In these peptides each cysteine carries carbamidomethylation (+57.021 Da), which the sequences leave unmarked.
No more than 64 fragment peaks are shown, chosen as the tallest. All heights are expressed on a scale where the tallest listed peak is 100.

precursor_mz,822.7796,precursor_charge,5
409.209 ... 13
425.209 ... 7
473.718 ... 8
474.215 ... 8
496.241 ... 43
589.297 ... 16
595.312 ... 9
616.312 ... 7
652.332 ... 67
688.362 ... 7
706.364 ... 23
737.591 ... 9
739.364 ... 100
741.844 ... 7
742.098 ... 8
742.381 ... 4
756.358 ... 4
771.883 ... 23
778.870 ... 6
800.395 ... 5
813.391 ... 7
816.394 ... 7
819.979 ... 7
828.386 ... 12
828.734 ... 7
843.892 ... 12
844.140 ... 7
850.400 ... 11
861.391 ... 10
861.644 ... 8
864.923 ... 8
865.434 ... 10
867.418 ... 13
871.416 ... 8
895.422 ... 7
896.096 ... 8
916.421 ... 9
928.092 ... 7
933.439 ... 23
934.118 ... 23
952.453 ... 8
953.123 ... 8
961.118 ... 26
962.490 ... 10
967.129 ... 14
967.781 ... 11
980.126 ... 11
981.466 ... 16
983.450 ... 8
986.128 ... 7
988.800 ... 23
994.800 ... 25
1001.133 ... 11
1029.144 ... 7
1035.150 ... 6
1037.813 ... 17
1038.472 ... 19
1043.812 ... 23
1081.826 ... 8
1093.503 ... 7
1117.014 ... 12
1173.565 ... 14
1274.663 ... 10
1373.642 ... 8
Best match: TGTLTQNRMTVAHMWFDNQIHEADTTENQSGVSFDK (0.90)
Precursor mass error: -0.7 ppm; Bond coverage: 15 of 35; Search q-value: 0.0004; Measured neutral mass: 4108.862 Da; Order not shown by the fragments: T1-A12, F16-Q19, H21-E22, A23-D24, T25-E27, F34-K36
Identified fragments:
- y7, 739.36
- y6, 652.33
- y4, 496.24
- b27 3+, 1043.81
- b13 2+, 706.36
- b14 2+, 771.88
- b24 3+, 933.44
- y9, 981.47
- b20 2+, 1173.57
- y8, 867.42
- y3, 409.21
- b19 2+, 1117.01
- y8-NH3, 850.40
- b12, 1274.66
- y5, 595.31
- b28 3+, 1081.83
- b15 2+, 864.92
- b22 3+, 871.42
- y8-H2O 2+, 425.21

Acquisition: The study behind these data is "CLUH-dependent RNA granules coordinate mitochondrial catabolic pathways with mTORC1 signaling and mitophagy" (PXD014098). Taxon: Mus musculus. Recorded for this sample: material: primary hepatocytes; genotype: liver-specific Cluh knockout. Digestion protease: trypsin. Fragment spectra were generated by HCD and measured on Q Exactive.